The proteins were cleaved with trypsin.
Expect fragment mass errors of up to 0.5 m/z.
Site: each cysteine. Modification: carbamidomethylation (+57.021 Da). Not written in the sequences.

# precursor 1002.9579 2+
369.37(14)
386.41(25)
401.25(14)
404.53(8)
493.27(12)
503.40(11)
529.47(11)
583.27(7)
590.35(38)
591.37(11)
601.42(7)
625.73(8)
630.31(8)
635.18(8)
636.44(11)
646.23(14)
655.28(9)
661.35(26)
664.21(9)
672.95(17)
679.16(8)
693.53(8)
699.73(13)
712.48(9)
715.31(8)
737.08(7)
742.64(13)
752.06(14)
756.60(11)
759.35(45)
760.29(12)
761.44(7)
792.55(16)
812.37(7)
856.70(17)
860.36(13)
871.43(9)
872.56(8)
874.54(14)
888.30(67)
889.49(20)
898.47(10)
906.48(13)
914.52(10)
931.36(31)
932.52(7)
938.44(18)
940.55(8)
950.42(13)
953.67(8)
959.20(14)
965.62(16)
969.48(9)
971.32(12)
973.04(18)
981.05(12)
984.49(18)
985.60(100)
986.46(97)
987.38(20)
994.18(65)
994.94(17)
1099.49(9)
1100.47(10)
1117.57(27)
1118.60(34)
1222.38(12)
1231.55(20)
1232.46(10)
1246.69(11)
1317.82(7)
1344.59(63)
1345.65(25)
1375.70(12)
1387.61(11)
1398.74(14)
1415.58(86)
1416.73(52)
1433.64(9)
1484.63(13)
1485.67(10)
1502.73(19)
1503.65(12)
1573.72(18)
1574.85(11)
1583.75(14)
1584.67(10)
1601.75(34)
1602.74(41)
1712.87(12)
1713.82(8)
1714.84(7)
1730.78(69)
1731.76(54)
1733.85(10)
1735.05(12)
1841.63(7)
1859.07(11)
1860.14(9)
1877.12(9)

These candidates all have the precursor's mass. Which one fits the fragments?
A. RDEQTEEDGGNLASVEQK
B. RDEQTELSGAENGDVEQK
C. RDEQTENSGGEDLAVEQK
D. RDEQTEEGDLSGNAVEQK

It is A, RDEQTEEDGGNLASVEQK.

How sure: 99%
Peak labels:
- b3, 401.25
- y4, 503.40
- y5, 590.35
- y5 13C, 591.37
- b5, 630.31
- y6, 661.35
- b12++, 672.95
- b6, 759.35
- b6 13C, 760.29
- a7, 860.36
- b7-NH3 or y8-NH3, 871.43
- b7, 888.30
- b7 13C, 889.49
- y10-H2O, 984.49
- precursor-H2O++, 994.18
- b10-H2O, 1099.49
- b10-NH3, 1100.47
- y11, 1117.57
- b11, 1231.55
- b11 13C, 1232.46
- y12, 1246.69
- b12, 1344.59
- b12 13C, 1345.65
- y13, 1375.70
- a13, 1387.61
- b13, 1415.58
- b13 13C, 1416.73
- b14-H2O, 1484.63
- b14, 1502.73
- b14 13C, 1503.65
- a15, 1573.72
- b15-H2O, 1583.75
- b15, 1601.75
- b15 13C, 1602.74
- b16, 1730.78
- b16 13C, 1731.76
- y16, 1733.85
- y16 13C, 1735.05